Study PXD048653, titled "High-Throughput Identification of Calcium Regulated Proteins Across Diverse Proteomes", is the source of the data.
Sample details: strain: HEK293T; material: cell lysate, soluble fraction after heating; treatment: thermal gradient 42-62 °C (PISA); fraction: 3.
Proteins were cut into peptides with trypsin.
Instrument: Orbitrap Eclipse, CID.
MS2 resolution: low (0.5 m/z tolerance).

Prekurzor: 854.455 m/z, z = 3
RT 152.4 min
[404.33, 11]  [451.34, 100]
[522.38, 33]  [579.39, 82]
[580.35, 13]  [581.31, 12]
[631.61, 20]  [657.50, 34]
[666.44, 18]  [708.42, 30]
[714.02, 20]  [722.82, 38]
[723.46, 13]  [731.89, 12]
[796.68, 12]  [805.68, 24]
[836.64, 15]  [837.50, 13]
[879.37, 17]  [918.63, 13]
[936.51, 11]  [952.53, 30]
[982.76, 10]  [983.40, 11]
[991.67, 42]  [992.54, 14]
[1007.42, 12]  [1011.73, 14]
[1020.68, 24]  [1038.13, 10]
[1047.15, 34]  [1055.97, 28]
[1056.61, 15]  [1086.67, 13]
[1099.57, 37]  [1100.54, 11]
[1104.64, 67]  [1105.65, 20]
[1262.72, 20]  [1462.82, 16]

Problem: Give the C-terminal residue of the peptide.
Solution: Lysine, symbol K.

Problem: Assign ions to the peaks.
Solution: y1 451.34, y3 579.39, b11-H2O++ 722.82, y7 1099.57, b17-H2O++ 1047.15, y2 522.38, y4 708.42, y6 952.53, b17++ 1055.97, b16++ 1020.68, b12++ 805.68, b9 1262.72, b10-H2O++ 666.44, b11 1462.82, b16-H2O++ 1011.73, y5 837.50, y3 M+1 580.35, b14-H2O++ 918.63, b11++ 731.89, b12-H2O++ 796.68, y7 M+1 1100.54, b1 404.33

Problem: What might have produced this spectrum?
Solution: [+304.2071]-VLNNM[+15.9949]EIGASLFDEEGAK[+304.2071]
Reliability: secure, 99%

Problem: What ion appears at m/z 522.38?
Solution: What appears at m/z 522.38 is y2, namely the last 2 residues (AK), charge 1+.